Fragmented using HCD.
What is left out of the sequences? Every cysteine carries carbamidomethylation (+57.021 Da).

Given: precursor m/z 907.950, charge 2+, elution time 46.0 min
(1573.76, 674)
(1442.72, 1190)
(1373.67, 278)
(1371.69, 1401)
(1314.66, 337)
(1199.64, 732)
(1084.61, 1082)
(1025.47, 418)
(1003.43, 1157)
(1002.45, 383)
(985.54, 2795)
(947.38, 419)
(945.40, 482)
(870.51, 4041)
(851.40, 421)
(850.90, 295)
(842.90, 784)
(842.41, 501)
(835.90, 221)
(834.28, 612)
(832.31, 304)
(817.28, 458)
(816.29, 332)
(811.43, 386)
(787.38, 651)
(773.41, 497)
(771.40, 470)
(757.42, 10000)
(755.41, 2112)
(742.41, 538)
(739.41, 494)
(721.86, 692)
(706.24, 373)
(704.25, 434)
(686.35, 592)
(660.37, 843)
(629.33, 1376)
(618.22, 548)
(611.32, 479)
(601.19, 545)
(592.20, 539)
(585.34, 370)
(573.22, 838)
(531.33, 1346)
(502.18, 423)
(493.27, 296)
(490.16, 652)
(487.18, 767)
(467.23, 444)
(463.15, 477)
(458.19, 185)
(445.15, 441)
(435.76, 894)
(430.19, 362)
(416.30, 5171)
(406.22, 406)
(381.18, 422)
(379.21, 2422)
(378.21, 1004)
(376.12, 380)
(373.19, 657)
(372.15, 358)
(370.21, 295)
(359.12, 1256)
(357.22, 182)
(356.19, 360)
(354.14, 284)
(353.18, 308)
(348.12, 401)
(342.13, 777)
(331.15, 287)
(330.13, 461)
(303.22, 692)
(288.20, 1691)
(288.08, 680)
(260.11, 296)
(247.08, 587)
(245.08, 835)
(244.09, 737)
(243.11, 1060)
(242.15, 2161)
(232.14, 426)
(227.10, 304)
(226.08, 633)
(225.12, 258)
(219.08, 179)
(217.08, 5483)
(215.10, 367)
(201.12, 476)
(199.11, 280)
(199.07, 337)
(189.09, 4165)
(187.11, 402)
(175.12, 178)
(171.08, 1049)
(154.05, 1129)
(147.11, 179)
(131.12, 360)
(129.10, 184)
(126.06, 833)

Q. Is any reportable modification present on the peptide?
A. The answer is no.

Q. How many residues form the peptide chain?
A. Its length is 16 residues.

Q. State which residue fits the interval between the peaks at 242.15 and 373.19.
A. Observed 131.04, residue mass 131.04, matched to methionine (M).

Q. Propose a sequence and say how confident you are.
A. IQMAGDDVDLPEDLRK
ID confidence: probable, 90%

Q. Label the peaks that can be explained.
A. y6 at 757.42, internal ED-CO at 217.08, y3 at 416.30, y7 at 870.51, y8 at 985.54, b2 at 242.15, y12 at 1371.69, y4 at 531.33, internal AGDD at 359.12, y13 at 1442.72, y9 at 1084.61, y5 at 660.37, internal ED at 245.08, y15-NH3^2+ at 842.90, internal PED at 342.13, internal AGD at 244.09, y10 at 1199.64, y2 at 303.22, y13^2+ at 721.86, internal GDD at 288.08, y14 at 1573.76, b3 at 373.19, y14^2+ at 787.38, y12^2+ at 686.35, y15-H2O^2+ at 842.41, y6-H2O at 739.41, b9 at 945.40, internal PEDLR at 611.32, internal DDV at 330.13, internal DV-CO at 187.11, internal DV at 215.10, y11 at 1314.66, internal PE at 227.10, internal QM at 260.11, y8^2+ at 493.27, internal QMA at 331.15, internal PE-CO at 199.11, b2-NH3 at 225.12, y1-H2O at 129.10, y1 at 147.11